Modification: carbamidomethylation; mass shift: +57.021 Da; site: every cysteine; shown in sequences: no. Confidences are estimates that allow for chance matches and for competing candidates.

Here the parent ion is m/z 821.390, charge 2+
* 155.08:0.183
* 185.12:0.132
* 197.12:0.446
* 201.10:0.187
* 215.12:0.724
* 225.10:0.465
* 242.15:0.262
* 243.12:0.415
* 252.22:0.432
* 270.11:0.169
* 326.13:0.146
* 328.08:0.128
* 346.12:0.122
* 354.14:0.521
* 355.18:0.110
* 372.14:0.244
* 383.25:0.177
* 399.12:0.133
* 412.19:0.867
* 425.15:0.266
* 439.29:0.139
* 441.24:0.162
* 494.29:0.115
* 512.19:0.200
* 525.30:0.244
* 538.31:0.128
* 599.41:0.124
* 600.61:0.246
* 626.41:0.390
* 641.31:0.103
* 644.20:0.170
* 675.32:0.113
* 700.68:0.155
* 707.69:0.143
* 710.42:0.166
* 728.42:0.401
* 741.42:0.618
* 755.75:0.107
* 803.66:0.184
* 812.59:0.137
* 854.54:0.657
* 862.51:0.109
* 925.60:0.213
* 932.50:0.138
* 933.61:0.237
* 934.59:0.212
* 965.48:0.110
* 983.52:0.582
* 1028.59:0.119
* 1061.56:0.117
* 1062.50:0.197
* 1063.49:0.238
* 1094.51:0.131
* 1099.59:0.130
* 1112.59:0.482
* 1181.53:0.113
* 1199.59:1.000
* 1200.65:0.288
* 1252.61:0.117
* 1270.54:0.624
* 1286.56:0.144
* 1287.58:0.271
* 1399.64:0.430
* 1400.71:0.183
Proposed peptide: ELEASEELDTICPK[+8.0142] [almost certain, 99%]
Modifications: a heavy SILAC label on K14; Formula: C62[13C]6H112N14[15N]2O28S; Calculated mass: 1640.7695 Da; Share of listed intensity explained: 65%; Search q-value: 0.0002; Source protein: Glutaredoxin-3 (GLRX3, O76003); Protein positions: 218-231; Species: Homo sapiens; Order not fixed by the main ion series: E1-L2
Identified fragments: y1+ = 155.08, a2+ = 215.12, b2-H2O+ = 225.10, b2+ = 243.12, y2+ = 252.22, b3-H2O+ = 354.14, b3-H2O+ 13C = 355.18, b3+ = 372.14, y3+ = 412.19, b4-H2O+ = 425.15, b5-H2O+ = 512.19, y4+ = 525.30, y10++ = 600.61, y5+ = 626.41, b6-H2O+ = 641.31, y6+ = 741.42, prec-H2O++ = 812.59, y7+ = 854.54, y8-H2O+ = 965.48, y8+ = 983.52, y9-H2O+ = 1094.51, b10-H2O+ = 1099.59, y9+ = 1112.59, y10-H2O+ = 1181.53, y10+ = 1199.59, y10+ 13C = 1200.65, y11-H2O+ = 1252.61, y11+ = 1270.54, y12+ = 1399.64, y12+ 13C = 1400.71

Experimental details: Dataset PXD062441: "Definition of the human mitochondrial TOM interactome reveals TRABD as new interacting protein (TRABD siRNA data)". Source species: Homo sapiens. enzyme=trypsin. MS/MS on Orbitrap Ascend, fragmentation by HCD. The fragment scans are low resolution (about ±0.5 m/z).